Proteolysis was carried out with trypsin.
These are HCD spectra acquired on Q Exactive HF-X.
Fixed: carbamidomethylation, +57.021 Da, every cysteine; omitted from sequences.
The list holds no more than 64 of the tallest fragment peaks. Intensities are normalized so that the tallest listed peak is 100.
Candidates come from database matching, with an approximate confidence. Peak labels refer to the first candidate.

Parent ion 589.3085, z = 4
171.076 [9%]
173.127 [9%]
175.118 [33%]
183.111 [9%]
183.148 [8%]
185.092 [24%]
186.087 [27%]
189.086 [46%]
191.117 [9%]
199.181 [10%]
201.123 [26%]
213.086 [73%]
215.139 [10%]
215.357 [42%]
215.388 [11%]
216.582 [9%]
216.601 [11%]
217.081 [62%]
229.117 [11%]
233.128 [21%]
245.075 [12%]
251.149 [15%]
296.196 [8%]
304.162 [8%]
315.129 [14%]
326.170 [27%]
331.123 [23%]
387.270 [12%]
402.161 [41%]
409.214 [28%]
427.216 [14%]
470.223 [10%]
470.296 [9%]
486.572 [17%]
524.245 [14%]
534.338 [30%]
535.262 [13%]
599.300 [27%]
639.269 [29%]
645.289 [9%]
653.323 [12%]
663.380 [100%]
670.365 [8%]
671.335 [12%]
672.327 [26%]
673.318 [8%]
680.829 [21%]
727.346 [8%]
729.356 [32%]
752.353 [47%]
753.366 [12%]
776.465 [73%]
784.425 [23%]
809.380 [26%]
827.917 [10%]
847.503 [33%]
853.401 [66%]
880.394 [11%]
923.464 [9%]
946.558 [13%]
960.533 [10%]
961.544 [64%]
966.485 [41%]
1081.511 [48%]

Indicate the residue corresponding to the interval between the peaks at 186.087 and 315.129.
Taking the difference yields 129.042, in agreement with glutamate (E), residue mass 129.043.

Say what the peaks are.
| m/z | ion |
|---|---|
| 175.118 | y1 |
| 535.262 | y5 |
| 672.327 | y6 |
| 809.380 | y7 |
| 599.300 | y11²⁺ |
| 680.829 | y12²⁺ |
| 729.356 | y13²⁺ |
| 486.572 | y13³⁺ |
| 186.087 | b2 |
| 315.129 | b3 |
| 671.335 | b6 |
| 784.425 | b7 |
| 653.323 | b6-H2O |

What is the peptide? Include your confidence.
NAELKDLLPYGFAIHHAGMTR (prob. 99%)

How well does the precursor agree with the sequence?
Compared with the calculated m/z (589.3073), the error amounts to +2.0 ppm.